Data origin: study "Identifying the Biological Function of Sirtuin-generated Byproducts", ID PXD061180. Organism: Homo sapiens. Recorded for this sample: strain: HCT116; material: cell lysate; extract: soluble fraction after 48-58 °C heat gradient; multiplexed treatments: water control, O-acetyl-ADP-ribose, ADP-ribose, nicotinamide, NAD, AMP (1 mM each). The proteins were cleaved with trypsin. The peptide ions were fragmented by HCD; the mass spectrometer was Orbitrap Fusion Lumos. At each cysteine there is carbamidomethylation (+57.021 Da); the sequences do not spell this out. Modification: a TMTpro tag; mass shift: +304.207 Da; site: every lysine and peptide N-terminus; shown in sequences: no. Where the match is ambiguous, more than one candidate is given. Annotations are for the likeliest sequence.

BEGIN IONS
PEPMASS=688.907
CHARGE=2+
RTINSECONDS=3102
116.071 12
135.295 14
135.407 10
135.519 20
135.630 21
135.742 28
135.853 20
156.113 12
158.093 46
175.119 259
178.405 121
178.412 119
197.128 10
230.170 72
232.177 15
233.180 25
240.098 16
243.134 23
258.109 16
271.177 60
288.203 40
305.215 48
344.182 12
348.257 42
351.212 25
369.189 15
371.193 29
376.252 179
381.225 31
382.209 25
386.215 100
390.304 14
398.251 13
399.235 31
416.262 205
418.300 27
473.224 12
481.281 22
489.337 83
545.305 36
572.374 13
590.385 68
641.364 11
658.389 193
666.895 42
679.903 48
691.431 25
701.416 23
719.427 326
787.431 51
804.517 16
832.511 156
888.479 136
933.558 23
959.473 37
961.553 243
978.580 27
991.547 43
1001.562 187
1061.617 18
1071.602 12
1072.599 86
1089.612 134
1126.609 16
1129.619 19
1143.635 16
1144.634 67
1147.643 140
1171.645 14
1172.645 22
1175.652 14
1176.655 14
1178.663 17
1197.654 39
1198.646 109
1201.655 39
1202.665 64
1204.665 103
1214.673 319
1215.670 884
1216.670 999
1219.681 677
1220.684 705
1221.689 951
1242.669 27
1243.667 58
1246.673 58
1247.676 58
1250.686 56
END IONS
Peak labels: [(175.119, "y1 +R"), (288.203, "y2 +L"), (416.262, "y3 +Q"), (545.305, "y4 +E"), (658.389, "y5 +L"), (787.431, "y6 +E"), (888.479, "y7 +T"), (1001.562, "y8 +L"), (376.252, "b1 +A"), (489.337, "b2 +L"), (590.385, "b3 +T"), (719.427, "b4 +E"), (832.511, "b5 +L"), (961.553, "b6 +E"), (1089.612, "b7 +Q"), (158.093, "y1-17"), (271.177, "y2-17"), (398.251, "y3-18"), (399.235, "y3-17"), (641.364, "y5-17"), (572.374, "b3-18"), (701.416, "b4-18"), (1071.602, "b7-18"), (348.257, "a1"), (691.431, "a4"), (804.517, "a5"), (933.558, "a6"), (1061.617, "a7"), (679.903, "precursor-18^2+"), (344.182, "internal LTE"), (371.193, "internal LEQ"), (473.224, "internal TELE"), (305.215, "tag ion")]
Peptide: ALTELEQLR
Conf.: 99%
Mods: only the fixed ones | Molecular formula: C54[13C]7H106N14[15N]2O19 | Matched intensity: 30% | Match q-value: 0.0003 | Precursor neutral mass: 1375.799 Da | Termini: one end was not made by the enzyme | Stretches of unproven order: none